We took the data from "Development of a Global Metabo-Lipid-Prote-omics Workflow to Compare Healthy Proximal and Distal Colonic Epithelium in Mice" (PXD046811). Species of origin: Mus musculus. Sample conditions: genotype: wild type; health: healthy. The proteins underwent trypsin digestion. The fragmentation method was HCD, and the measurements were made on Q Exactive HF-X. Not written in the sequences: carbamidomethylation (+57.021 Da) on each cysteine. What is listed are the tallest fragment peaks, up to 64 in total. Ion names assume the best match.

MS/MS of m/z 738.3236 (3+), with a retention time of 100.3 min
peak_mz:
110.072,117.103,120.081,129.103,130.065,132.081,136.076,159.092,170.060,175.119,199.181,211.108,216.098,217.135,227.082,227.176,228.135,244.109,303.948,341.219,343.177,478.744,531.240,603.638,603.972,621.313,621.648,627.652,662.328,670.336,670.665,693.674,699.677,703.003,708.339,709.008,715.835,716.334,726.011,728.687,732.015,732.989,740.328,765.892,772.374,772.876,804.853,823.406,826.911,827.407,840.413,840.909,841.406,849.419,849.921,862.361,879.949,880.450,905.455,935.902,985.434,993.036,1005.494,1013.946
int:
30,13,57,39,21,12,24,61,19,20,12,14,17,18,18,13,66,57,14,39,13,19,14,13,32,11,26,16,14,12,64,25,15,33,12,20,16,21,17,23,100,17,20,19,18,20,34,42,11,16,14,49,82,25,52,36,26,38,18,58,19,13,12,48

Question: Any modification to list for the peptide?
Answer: No modifications to list.

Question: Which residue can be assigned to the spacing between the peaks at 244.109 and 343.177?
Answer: Observed difference: 99.068. Matching residue: valine (V). Residue mass: 99.068.

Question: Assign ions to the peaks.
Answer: 120.081 -> imm(F) | 136.076 -> imm(Y) | 159.092 -> imm(W) | 175.119 -> y1 | 244.109 -> b2 | 343.177 -> b3 | 478.744 -> y7(2+) | 740.328 -> y11(2+) | 804.853 -> y12(2+) | 862.361 -> y13(2+) | 935.902 -> y14(2+) | 985.434 -> y15(2+) | 1013.946 -> y16(2+)

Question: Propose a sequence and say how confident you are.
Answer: WGVFDEYNMDRPFYMSR - secure

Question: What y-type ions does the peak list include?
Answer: y1, y7, y11, y12, y13, y14, y15 and y16.